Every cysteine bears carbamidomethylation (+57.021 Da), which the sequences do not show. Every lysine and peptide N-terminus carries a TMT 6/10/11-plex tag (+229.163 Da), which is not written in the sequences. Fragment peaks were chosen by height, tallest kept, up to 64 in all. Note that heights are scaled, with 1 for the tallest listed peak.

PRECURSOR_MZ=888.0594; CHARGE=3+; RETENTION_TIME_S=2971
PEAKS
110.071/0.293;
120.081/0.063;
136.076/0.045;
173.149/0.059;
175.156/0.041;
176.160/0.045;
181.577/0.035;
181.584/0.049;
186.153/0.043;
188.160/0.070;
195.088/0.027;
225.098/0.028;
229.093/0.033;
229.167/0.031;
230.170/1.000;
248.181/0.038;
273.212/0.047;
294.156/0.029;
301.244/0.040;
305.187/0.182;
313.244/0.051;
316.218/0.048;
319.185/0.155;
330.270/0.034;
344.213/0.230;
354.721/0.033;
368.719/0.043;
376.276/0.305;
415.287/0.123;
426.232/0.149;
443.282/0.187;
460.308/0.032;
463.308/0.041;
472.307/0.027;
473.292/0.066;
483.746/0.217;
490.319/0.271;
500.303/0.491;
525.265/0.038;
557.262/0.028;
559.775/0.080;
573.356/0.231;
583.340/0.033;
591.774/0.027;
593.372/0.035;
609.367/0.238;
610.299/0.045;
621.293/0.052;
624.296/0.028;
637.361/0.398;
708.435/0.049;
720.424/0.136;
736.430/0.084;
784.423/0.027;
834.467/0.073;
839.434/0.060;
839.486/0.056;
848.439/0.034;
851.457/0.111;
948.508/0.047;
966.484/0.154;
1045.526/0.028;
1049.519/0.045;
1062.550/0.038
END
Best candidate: NVGHVNDM(ox)S(ph)EQNNNFM(ox)NK
Assignment confidence: 75%
Close rivals: NVGHVDNM(ox)S(ph)EQNNNFM(ox)NK 10%
Measured neutral mass: 2661.156 Da
Fragment assignments for the leading candidate: y1 at 376.28 | y2 at 490.32 | y4 at 784.42 | b1 at 344.21 | b2 at 443.28 | b3 at 500.30 | b4 at 637.36 | b4++ at 319.19 | b5 at 736.43 | b5++ at 368.72 | y2-NH3 at 473.29 | y3-CH4SO at 573.36 | y4-CH4SO at 720.42 | y5-CH4SO at 834.47 | y6-CH4SO at 948.51 | y7-CH4SO at 1062.55 | a1 at 316.22 | a2 at 415.29 | a3 at 472.31 | a4 at 609.37 | a5 at 708.44 | int GH at 195.09 | int NN at 229.09 | int VGH at 294.16 | imm(H) at 110.07 | imm(F) at 120.08 | cleaved tag at 230.17

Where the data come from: The sample under study is from Plasmodium falciparum 3D7. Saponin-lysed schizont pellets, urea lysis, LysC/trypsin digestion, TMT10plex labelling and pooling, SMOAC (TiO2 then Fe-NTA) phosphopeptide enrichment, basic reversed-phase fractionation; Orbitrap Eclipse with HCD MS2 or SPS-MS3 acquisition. Conditions of this sample: strain: 3D7 DiCre PP7-HA:loxP; material: schizonts (saponin-lysed parasite pellet); medium: RPMI 1640 with Albumax II in human erythrocytes; extract: SMOAC phosphopeptide enrichment, basic reversed-phase fractionation; tmt channels: vehicle (DMSO) vs rapamycin-induced PP7 disruption, 5 each; fraction: fraction 4. The protease here was trypsin. Instrument used: Orbitrap Eclipse. Fragmentation used: HCD.